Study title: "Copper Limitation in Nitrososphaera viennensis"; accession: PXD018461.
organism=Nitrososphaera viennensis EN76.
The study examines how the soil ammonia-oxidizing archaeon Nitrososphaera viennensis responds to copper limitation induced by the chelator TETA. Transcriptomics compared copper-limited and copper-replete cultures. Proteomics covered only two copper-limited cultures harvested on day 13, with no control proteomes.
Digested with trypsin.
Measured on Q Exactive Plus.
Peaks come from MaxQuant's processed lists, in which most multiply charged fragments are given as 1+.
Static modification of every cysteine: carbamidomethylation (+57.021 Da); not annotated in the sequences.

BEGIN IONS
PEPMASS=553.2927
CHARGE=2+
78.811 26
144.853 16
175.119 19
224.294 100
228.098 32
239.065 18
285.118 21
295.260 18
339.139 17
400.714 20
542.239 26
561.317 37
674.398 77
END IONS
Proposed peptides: {"[+42.0106]-AGGGFLSWIR": "confident, 99%"}
Theoretical neutral mass: 1104.5716 Da
Cleavages seen: 5 of 9
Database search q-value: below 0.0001
From protein: Putative phosphate transport regulator (NVIE_026490, A0A060HN96)
Protein positions: 2-11
Neutral mass: 1104.571 Da
Peak identities: y1 = 175.119 | y4 = 561.317 | y5 = 674.398 | b3 = 228.098 | b4 = 285.118